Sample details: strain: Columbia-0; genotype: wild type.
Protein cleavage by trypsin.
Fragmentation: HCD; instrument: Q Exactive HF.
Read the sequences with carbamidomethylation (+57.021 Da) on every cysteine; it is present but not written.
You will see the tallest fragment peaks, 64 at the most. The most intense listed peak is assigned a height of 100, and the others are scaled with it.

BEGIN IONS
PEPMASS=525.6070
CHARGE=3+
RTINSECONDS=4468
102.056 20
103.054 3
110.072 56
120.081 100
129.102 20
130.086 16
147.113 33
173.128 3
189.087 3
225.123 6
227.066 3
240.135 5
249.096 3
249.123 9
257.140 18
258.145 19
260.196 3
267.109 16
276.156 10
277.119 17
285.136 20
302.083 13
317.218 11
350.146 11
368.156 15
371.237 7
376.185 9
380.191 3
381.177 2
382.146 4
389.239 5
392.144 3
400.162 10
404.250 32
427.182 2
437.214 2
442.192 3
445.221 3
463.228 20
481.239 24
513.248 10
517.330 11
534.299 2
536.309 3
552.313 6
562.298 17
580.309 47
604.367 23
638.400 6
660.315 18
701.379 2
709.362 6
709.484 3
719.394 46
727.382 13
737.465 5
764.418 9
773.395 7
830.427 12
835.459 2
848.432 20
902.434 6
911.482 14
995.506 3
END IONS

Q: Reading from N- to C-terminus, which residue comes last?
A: K (lysine).

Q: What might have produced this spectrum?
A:
#1 EHTLVFEDSISGIK, 0.99

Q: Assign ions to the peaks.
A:
* 102.056 = a1
* 110.072 = imm(H)
* 120.081 = imm(F)
* 129.102 = y1-H2O
* 130.086 = y1-NH3
* 147.113 = y1
* 240.135 = internal-ISG-H2O
* 249.096 = b2-H2O
* 249.123 = internal-FE-CO
* 258.145 = internal-ISG
* 260.196 = y2
* 267.109 = b2
* 277.119 = internal-FE
* 317.218 = y3
* 350.146 = b3-H2O
* 368.156 = b3
* 376.185 = internal-VFE
* 392.144 = internal-FED
* 404.250 = y4
* 463.228 = b4-H2O
* 481.239 = b4
* 517.330 = y5
* 552.313 = a5
* 562.298 = b5-H2O
* 580.309 = b5
* 604.367 = y6
* 701.379 = y7-H2O
* 709.362 = b6-H2O
* 719.394 = y7
* 727.382 = b6
* 830.427 = y8-H2O
* 848.432 = y8
* 995.506 = y9
Likely also present: HFDIFLEK, charge 2, m/z 524.78; its peaks: y2 276.156, b2 285.136, y3 389.239, b3 400.162, b4 513.248, y4 536.309, b5 660.315, y6 764.418, b6 773.395, y7 911.482